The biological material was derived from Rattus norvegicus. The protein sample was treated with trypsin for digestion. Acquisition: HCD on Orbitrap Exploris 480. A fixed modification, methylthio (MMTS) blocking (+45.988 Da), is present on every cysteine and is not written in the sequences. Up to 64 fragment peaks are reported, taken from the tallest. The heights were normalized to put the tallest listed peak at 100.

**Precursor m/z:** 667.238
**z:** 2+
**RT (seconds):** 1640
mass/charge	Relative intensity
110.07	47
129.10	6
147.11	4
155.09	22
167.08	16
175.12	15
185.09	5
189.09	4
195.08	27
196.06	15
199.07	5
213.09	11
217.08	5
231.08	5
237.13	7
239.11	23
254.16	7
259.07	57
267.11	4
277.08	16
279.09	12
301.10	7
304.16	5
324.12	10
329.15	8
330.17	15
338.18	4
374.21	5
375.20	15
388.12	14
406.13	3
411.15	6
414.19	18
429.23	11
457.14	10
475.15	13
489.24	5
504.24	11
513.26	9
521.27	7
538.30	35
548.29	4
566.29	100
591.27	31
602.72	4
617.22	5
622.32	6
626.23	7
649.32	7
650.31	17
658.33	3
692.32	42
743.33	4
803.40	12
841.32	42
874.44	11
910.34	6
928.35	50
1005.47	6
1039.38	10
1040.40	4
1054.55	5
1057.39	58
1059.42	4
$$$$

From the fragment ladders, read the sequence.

The 2+ precursor at m/z 667.238 corresponds to a neutral mass of 1332.461 Da.

y-ion ladder, read starting at the C-terminus, from H2O plus a proton (19.018):
y1 175.12: +156.10 = R
y2 304.16: +129.04 = E
y3 375.20: +71.04 = A
y4 504.24: +129.04 = E
y5 591.27: +87.03 = S
y6 692.32: +101.05 = T
y7 841.32: +149.00 = C(+45.99)
y8 928.35: +87.03 = S
y9 1057.39: +129.04 = E
Taking the last y ion from MH+ leaves 276.08 = maybe E + M(+15.99); order not shown

b ions in order from the N-terminus, measured from a proton (1.007):
b2 277.08: +276.07 = maybe E + M(+15.99); order not shown
b3 406.13: +129.05 = E

So far the sequence reads (276.07 Da)ESCTSEAER, with masses in place of the unread parts.

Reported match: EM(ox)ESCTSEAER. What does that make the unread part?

Gap 276.07 -> EM(ox) (276.078)
The whole peptide comes to 1332.463 Da, against 1332.461 measured.

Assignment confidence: 0.99
Fragment annotation: 175.12 (y1+); 304.16 (y2+); 375.20 (y3+); 504.24 (y4+); 591.27 (y5+); 692.32 (y6+); 841.32 (y7+); 928.35 (y8+); 1057.39 (y9+); 602.72 (y10++); 277.08 (b2+); 406.13 (b3+); 910.34 (y8-H2O+); 1039.38 (y9-H2O+); 213.09 (b2-CH4SO+); 259.07 (b2-H2O+); 388.12 (b3-H2O+); 475.15 (b4-H2O+); 189.09 (int TS); 199.07 (int ES-H2O); 217.08 (int ES)